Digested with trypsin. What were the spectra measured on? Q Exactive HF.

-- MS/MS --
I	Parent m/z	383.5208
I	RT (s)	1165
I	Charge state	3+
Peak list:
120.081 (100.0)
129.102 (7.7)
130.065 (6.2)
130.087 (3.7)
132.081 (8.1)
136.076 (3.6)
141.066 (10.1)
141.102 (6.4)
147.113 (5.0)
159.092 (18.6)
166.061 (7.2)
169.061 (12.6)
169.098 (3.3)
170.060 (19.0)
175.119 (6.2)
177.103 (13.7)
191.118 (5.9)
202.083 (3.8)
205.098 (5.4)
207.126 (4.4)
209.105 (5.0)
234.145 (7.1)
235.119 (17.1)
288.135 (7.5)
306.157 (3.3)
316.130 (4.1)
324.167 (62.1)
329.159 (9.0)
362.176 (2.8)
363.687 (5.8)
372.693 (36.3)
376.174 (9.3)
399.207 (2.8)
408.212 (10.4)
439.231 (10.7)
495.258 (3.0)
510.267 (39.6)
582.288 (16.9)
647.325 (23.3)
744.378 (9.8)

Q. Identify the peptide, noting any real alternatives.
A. {"EGFAPHTAYR": 0.98}

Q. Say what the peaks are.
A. y1 +R (175.12) | y4 +TAY (510.27) | y5 +H (647.33) | y5^2 (324.17) | y6 +P (744.38) | y6^2 (372.69) | y7^2 +A (408.21) | y6-H2O^2 (363.69) | y7-H2O^2 (399.21) | b2-H2O (169.06) | b3-H2O (316.13) | int AP-CO (141.10) | int AP (169.10) | int GF-CO (177.10) | int GF (205.10) | int PH-CO (207.13) | int PH (235.12) | int APH (306.16) | imm F (120.08) | imm Y (136.08)

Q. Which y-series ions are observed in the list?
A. y1, y4, y5, y6 and y7.